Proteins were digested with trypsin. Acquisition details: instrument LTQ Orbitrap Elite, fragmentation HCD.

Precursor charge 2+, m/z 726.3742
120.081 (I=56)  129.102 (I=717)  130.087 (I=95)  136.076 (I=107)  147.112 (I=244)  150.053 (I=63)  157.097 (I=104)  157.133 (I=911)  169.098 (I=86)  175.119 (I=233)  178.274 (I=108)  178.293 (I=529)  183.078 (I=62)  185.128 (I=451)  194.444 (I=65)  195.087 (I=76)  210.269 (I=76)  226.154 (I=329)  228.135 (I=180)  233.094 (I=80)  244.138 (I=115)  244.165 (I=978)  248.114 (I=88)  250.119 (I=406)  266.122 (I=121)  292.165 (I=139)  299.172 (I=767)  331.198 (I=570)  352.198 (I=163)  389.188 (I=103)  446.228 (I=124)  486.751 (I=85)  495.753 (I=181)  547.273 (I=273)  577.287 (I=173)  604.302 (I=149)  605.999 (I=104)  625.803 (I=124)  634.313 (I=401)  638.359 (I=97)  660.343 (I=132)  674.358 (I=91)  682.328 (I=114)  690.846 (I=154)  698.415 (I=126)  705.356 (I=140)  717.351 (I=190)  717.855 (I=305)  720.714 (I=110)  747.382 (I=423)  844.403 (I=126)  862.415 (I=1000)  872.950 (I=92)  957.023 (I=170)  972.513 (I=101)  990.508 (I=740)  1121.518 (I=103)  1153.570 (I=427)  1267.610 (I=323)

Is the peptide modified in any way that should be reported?
None.

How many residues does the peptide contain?
13 residues in total.

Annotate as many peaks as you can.
- 129.102: y(1)-H2O
- 130.087: y(1)-NH3
- 136.076: Y immonium
- 147.112: y(1)
- 157.133: a(2)
- 185.128: b(2)
- 226.154: y(2)-H2O
- 228.135: LN internal
- 244.165: y(2)
- 292.165: YK internal
- 299.172: b(3)
- 331.198: y(3)
- 446.228: y(4)
- 486.751: y(9)-H2O(2+)
- 495.753: y(9)(2+)
- 547.273: y(5)
- 577.287: y(10)(2+)
- 625.803: y(11)-NH3(2+)
- 634.313: y(11)(2+)
- 660.343: y(6)
- 682.328: y(12)-NH3(2+)
- 690.846: y(12)(2+)
- 705.356: b(6)
- 717.855: p-NH3(2+)
- 747.382: y(7)
- 844.403: y(8)-H2O
- 862.415: y(8)
- 972.513: y(9)-H2O
- 990.508: y(9)
- 1153.570: y(10)
- 1267.610: y(11)

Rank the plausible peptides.
ALNYKDSLTDSPK
ID confidence: 0.99

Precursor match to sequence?
Error in ppm: +2.4 (calculated m/z 726.3725).

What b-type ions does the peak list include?
b2, b3 and b6.

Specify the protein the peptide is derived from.
Putative ATP-dependent RNA helicase TDRD12 (Tdrd12, Q9CWU0), residues 260 to 272.

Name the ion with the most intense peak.
That peak, m/z 862.415, is y(8): the last 8 residues (DSLTDSPK), charge 1+.